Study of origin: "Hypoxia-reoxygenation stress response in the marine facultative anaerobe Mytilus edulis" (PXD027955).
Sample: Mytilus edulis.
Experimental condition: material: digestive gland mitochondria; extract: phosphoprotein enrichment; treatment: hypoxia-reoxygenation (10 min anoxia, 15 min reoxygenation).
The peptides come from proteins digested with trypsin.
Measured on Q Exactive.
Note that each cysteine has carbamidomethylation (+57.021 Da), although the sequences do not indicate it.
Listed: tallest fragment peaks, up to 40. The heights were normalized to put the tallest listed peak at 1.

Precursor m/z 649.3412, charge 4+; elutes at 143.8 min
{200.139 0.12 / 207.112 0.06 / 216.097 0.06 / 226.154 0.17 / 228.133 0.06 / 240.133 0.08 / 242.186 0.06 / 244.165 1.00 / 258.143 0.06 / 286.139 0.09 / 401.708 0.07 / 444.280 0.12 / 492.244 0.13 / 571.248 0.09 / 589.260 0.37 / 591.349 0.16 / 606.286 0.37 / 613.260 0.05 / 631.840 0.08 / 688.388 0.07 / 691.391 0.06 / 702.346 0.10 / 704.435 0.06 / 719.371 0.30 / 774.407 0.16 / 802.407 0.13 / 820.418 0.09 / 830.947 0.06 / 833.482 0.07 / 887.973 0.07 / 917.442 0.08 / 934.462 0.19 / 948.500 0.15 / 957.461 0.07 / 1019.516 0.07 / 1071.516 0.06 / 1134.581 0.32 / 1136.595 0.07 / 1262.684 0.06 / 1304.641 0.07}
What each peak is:
NL-28 internal 200.139
TN internal 216.097
y2-18 226.154
NL internal 228.133
b2-18 240.133
LK internal 242.186
y2 244.165
b2 258.143
LGD internal 286.139
b7-18^2+ 401.708
y4 444.280
b4 492.244
b5-17 589.260
y5 591.349
b5 606.286
y10^2+ 631.840
y11^2+ 688.388
b6-17 702.346
y6 704.435
b6 719.371
y13^2+ 774.407
b7-18 802.407
b7 820.418
y14^2+ 830.947
y7 833.482
y15^2+ 887.973
b8-17 917.442
b8 934.462
y8 948.500
y9 1134.581
y10 1262.684
Leading candidate: KESFNLTNLGDLKWDELFSIPK
Estimated confidence: secure, 99%
Formula: C120H184N28O36 | Theoretical neutral mass: 2593.3428 Da | Precursor error: -2.7 ppm | Backbone bonds with an ion: 16 of 21 | From protein: phosphoenolpyruvate carboxykinase (GTP) (MEDL_62370, A0A8S3UYT5) | Protein positions: 584-605 | Precursor neutral mass: 2593.336 Da